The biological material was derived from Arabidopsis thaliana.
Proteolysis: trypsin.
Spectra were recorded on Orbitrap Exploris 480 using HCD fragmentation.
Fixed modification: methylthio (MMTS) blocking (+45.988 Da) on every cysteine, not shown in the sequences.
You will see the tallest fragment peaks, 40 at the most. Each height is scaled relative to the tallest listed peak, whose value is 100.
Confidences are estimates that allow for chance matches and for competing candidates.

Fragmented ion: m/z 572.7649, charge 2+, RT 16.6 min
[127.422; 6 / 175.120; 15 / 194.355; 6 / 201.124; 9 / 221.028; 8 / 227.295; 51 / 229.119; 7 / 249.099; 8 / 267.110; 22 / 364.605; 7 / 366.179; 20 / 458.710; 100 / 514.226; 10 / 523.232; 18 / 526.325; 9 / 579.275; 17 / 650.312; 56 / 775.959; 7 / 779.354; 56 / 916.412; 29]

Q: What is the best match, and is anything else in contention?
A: VEHEATSSER (99%)

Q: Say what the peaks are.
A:
175.120 y1
201.124 a2
229.119 b2
249.099 int EH-H2O
267.110 int EH
366.179 b3
458.710 y8^2+
514.226 y9-H2O^2+
523.232 y9^2+
579.275 y5
650.312 y6
779.354 y7
916.412 y8

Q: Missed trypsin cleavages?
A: None.

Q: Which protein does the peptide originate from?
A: (thale cress) hypothetical protein (At5g39590, A0A178UH81), residues 354 to 363; it is shared, with other genes numbering 2.

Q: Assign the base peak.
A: The annotation at m/z 458.710 is y8^2+, which stands for the last 8 residues (HEATSSER), charge 2+.

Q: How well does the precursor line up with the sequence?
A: The m/z should be 572.7651 in theory, so the error is -0.3 ppm.